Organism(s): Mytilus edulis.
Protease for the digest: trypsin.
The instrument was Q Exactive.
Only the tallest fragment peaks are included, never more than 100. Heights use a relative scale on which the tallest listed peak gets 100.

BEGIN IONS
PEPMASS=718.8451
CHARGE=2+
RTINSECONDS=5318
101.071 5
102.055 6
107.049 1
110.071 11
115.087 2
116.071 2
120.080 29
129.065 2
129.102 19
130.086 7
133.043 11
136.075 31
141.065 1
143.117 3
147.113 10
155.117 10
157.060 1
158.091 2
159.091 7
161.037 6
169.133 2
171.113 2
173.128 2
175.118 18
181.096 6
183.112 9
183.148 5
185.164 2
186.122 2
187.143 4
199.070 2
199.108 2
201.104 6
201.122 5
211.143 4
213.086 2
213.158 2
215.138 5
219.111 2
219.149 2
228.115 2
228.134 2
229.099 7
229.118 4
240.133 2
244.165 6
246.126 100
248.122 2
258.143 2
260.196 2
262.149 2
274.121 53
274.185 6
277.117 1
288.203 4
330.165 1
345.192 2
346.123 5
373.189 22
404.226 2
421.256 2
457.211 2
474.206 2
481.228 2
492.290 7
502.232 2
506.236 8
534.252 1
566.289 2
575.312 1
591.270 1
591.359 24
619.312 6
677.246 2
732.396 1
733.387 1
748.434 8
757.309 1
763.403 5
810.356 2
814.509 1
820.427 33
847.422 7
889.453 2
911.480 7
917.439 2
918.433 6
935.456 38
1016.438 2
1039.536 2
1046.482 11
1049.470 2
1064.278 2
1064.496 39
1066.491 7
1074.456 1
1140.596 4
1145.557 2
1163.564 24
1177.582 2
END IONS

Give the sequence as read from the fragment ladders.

The precursor appears at m/z 718.8451 with charge 2+; its neutral mass is 1435.676 Da.

The y series goes from the C-terminus, and its starting value is water plus a proton (19.018):
y1 175.118: +156.100 = R
y2 274.185: +99.067 = V
y3 421.256: +147.071 = F
y4 492.290: +71.034 = A
y5 591.359: +99.069 = V
y7 763.403: +172.044 = a mass that would fit D + G
y8 820.427: +57.024 = G
y9 935.456: +115.029 = a gap consistent with D
y10 1064.496: +129.040 = E
y11 1163.564: +99.068 = V
From: last y ion; to: whole peptide (MH+); difference: 273.12 = a mass that would fit C(+57.02) + L/I, or S + W

The b ions, taken from the N-terminus, build up from a proton (1.007):
b2 274.121: +273.114 = a mass that would fit C(+57.02) + L/I, or S + W
b3 373.189: +99.068 = V
b4 502.232: +129.043 = E
b ion 1016.438: +514.206 = residues not identified by this step
MH+ less water exceeds the last b ion by 402.23, corresponding to residues not identified by this step

Putting the steps together: <gap 273.114>VE<gap 115.029>G<gap 172.044>VAFVR. This is not a full sequence.

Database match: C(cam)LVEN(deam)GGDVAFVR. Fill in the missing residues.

C(cam)L accounts for the 273.114 gap (calc. 273.115).
N(deam) accounts for the 115.029 gap (calc. 115.027).
GD accounts for the 172.044 gap (calc. 172.048).
Total: 1435.677 Da calculated, 1435.676 Da from the precursor.

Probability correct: 0.99
Peaks accounted for: 246.126 [a2] | 274.121 [b2] | 1064.496 [y10] | 935.456 [y9] | 820.427 [y8] | 120.080 [Imm-F] | 591.359 [y5] | 1163.564 [y11] | 373.189 [b3] | 175.118 [y1] | 1046.482 [y10-18] | 133.043 [a1] | 492.290 [y4] | 918.433 [y9-17] | 102.055 [Imm-E] | 274.185 [y2] | 201.122 [int VE-28] | 763.403 [y7] | 229.118 [int VE] | 143.117 [int VA-28] | 219.111 [int AF] | 171.113 [int VA] | 213.158 [int LV] | 345.192 [a3] | 421.256 [y3] | 917.439 [y9-18] | 185.164 [int LV-28] | 404.226 [y3-17] | 502.232 [b4] | 1145.557 [y11-18] | 1016.438 [b10] | 158.091 [y1-17]